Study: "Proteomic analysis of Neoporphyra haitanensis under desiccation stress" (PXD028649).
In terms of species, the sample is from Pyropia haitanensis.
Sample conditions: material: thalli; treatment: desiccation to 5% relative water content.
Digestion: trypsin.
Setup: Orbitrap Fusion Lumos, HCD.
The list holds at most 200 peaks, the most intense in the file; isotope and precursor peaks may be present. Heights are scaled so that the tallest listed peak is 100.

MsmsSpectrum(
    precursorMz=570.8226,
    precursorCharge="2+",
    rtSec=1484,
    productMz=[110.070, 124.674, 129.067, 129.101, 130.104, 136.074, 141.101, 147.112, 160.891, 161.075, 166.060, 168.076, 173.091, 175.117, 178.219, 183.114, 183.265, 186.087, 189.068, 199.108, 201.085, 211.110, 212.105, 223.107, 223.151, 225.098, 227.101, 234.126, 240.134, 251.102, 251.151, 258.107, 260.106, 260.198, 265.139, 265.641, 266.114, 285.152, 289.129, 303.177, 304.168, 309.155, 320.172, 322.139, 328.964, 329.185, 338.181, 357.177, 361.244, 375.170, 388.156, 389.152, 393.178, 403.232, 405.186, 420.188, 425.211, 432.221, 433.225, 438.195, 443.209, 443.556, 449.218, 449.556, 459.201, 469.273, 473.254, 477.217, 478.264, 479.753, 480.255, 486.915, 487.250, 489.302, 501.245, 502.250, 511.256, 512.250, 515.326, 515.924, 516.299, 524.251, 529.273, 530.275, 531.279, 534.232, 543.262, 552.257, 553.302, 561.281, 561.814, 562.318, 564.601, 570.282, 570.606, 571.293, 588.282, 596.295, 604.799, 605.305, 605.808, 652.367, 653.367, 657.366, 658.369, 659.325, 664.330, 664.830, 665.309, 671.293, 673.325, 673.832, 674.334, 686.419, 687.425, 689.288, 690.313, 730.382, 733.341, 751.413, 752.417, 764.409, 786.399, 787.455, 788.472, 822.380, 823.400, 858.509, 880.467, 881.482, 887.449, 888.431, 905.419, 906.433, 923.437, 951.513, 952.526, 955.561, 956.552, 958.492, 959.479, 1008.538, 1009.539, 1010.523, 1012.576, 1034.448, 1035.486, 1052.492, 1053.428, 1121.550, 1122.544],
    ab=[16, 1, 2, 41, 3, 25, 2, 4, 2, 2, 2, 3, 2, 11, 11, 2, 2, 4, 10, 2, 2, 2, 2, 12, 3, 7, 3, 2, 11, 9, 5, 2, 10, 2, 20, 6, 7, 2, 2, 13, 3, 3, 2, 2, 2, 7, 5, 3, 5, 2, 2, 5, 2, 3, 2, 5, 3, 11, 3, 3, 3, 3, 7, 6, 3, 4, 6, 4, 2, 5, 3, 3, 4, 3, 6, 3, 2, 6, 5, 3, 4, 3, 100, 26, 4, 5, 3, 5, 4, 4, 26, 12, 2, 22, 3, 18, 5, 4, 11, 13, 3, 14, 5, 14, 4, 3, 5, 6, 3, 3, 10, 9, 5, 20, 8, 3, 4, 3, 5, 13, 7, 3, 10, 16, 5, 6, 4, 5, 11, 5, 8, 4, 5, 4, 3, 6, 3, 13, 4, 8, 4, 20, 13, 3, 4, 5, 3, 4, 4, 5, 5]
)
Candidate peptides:
  QGPATGLIVER 0.99
Molecular formula: C49H85N15O16
Monoisotopic mass: 1139.6299 Da
Precursor mass error: +0.7 ppm
Intensity explained: 14%
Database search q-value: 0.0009
Precursor neutral mass: 1139.631 Da
Order not fixed by the main ion series: V9-E10
Peak labels: b2-H2O (168.08) | y1 (175.12) | b2 (186.09) | b3-NH3 (266.11) | y3 (403.23) | b5-NH3 (438.20) | y9-H2O++ (469.27) | b6 (512.25) | prec-H2O++ (561.81) | prec-H2O++ isotope (562.32) | y6 (686.42) | y6 isotope (687.43) | y7 (787.46) | y8 (858.51) | y9 (955.56) | y10 (1012.58)